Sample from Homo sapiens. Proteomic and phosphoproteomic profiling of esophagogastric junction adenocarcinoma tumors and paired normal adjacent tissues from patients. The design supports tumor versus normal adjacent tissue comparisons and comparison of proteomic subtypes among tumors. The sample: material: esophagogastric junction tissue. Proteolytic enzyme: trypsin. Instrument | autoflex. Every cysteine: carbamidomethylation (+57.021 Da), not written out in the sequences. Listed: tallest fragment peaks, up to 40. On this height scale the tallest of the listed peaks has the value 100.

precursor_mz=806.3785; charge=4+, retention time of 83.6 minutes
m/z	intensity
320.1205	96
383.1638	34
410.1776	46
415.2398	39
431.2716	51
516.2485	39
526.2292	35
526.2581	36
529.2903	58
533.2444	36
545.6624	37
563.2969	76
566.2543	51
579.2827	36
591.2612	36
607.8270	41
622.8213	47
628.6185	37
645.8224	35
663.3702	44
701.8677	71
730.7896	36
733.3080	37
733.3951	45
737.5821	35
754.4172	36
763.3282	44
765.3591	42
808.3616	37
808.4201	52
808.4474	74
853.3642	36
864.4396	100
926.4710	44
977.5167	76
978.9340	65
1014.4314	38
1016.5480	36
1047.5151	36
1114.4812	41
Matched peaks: 864.4396 (y7), 563.2969 (y4), 977.5167 (y8), 978.9340 (b20-H2O^2), 529.2903 (b5), 733.3951 (y6), 926.4710 (b10-H2O), 1114.4812 (b23-H2O^2), 1014.4314 (b21-H2O^2)
Possible identities: {"ISSIQATTAAGSGHPTSCCSAAEIMAVLFFH": "60%"}